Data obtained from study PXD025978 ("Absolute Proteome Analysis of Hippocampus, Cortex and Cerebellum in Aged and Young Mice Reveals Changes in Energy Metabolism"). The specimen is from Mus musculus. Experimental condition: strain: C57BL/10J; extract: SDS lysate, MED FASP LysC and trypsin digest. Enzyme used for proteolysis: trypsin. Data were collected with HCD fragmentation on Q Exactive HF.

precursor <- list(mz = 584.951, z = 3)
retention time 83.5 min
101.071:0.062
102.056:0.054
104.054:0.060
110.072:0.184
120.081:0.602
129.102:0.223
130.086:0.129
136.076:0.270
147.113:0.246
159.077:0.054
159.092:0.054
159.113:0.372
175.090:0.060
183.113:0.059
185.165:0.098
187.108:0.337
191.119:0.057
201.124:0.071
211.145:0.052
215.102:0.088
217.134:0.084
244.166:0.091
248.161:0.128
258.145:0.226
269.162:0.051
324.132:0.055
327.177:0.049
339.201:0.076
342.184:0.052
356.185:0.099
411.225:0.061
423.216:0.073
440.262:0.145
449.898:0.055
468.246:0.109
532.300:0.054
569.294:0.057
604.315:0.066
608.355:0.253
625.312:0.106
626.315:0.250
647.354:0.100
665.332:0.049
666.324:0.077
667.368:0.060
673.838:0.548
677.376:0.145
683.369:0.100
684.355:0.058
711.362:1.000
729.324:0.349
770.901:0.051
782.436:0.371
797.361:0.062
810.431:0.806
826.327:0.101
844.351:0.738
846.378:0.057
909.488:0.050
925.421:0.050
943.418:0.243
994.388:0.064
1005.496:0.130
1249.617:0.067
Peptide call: [Acetyl]-AGRLPACVVDCGTGYTK
Certainty: secure, 99%
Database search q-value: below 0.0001 | Organism: Mus musculus
Assignments:
129.10,y1-H2O
130.09,y1-NH3
136.08,Y immonium
147.11,y1
159.08,int. GT
187.11,int. VD-CO
211.15,int. LP
215.10,int. VD
248.16,y2
269.16,b5^2
327.18,b3
356.19,b7^2
411.23,y3
440.26,b4
468.25,y4
569.29,y5
608.36,b6
626.32,y6
683.37,a7
711.36,b7
729.32,y7
782.44,a8
810.43,b8
844.35,y8
943.42,y9